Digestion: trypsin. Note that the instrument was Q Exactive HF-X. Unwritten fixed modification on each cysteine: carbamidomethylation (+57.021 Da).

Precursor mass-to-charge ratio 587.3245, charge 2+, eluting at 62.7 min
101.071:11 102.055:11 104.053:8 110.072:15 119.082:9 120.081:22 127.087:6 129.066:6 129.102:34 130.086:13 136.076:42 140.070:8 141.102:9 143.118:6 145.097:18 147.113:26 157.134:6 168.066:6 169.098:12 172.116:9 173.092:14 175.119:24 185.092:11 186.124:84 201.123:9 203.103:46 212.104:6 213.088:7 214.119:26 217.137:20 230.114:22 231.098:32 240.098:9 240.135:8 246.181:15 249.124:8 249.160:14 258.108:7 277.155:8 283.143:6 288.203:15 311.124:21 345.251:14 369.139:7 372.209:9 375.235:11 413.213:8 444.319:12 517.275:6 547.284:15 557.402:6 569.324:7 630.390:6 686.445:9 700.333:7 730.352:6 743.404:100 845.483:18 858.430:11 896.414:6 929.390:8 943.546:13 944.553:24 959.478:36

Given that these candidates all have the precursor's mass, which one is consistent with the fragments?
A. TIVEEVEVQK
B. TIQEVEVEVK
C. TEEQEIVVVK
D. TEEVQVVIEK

TEEQEIVVVK, option C. A count of matched b and y ions gives 1 for A, 2 for B, 8 for C and 3 for D.

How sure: 0.99
Peak assignments: imm. Q 101.07, imm. E 102.06, y1-H2O 129.10, y1-NH3 130.09, y1 147.11, a2 203.10, b2-H2O 213.09, b2 231.10, y2 246.18, y3 345.25, y4 444.32, y5 557.40, y6 686.45, y8 943.55
Likely also present: NVTDPVGDVTR [z=2] - y1 175.12, b2 214.12, y3 375.24, y5 547.28, y7 743.40, y8 858.43, y9 959.48